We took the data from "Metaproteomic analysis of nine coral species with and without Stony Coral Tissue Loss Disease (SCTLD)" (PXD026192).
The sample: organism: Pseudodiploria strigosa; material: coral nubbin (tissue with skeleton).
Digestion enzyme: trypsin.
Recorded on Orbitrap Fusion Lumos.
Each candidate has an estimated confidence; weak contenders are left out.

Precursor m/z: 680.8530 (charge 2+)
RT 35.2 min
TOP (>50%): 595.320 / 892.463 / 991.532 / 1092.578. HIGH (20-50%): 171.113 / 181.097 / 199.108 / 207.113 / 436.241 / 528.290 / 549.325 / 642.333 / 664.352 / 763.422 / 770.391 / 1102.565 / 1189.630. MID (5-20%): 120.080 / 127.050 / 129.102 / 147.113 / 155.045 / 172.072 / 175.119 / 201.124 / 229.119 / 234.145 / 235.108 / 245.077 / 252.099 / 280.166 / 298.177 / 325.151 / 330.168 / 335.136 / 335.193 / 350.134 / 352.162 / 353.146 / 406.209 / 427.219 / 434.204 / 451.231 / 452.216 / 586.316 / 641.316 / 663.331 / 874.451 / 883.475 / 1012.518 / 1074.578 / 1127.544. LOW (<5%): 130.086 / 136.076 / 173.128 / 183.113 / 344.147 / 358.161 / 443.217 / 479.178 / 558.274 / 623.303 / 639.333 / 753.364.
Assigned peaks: 129.10 [y1-H2O], 130.09 [y1-NH3], 147.11 [y1], 155.05 [b2-NH3], 171.11 [int. PT-CO], 172.07 [b2], 173.13 [int. TV-CO], 181.10 [int. PT-H2O], 183.11 [int. TV-H2O], 199.11 [int. PT], 201.12 [int. TV], 229.12 [int. VE], 234.15 [y2], 252.10 [b3-NH3], 280.17 [int. PTV-H2O], 298.18 [int. PTV], 330.17 [int. TVE], 335.19 [y3], 344.15 [int. EVD], 352.16 [b4-H2O], 353.15 [b4-NH3], 427.22 [int. PTVE], 436.24 [y4], 443.22 [int. VEVD], 451.23 [b5-H2O], 452.22 [b5-NH3], 549.33 [y5], 586.32 [y11-H2O^2], 595.32 [y11^2], 641.32 [int. PTVEVD], 664.35 [y6], 763.42 [y7], 874.45 [y8-H2O], 892.46 [y8], 991.53 [y9], 1074.58 [y10-H2O], 1092.58 [y10], 1189.63 [y11]
Ranked matches:
1. GNPTVEVDITTSK: high
Modifications: none
Elemental formula: C57H97N15O23
Matched intensity: 73%
Cleavages seen: 11 of 12
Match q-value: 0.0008
Observed mass: 1359.691 Da